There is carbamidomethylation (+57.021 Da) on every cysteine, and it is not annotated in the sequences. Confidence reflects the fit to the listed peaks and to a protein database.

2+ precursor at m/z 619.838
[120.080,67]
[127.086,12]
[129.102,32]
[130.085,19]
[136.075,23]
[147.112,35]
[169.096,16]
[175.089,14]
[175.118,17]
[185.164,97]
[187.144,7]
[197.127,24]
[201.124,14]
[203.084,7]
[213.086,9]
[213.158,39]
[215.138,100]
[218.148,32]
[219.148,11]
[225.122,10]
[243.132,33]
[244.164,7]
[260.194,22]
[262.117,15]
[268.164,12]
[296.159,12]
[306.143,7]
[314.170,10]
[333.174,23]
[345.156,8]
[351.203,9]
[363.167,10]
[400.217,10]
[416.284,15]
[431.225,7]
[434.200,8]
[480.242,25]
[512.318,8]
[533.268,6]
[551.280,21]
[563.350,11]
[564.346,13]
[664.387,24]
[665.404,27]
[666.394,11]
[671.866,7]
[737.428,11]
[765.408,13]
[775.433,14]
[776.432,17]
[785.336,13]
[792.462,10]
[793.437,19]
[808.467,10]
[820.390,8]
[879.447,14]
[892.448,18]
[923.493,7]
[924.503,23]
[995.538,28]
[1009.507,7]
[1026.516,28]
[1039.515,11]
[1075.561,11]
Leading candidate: IVFNTLAFDAK
Estimated probability: 99%
Close rivals: none in contention
Modified residues: none
Elemental formula: C59H91N13O16
Bonds covered: 8 of 10
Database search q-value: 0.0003
Measured neutral mass: 1237.661 Da
Matched peaks:
| m/z | ion |
|---|---|
| 120.08 | imm F |
| 129.10 | y1-H2O |
| 130.09 | y1-NH3 |
| 147.11 | y1 |
| 185.16 | a2 |
| 201.12 | y2-NH3 |
| 213.16 | b2 |
| 218.15 | y2 |
| 333.17 | y3 |
| 345.16 | internal FNT-H2O |
| 363.17 | internal FNT |
| 400.22 | internal NTLA |
| 431.23 | y8-H2O(2+) |
| 480.24 | y4 |
| 533.27 | y5-H2O |
| 551.28 | y5 |
| 765.41 | y7 |
| 879.45 | y8 |
| 1026.52 | y9 |
Likely co-fragmented peptide: ELAMQTFGVLK, 2+, precursor 618.83. Ions: b2 243.13, y2 260.19, b3 314.17, y4 416.28, y5 563.35, y8 923.49

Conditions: Protein digestion was performed with trypsin. The instrument was Orbitrap Exploris 480, and the fragmentation method was HCD.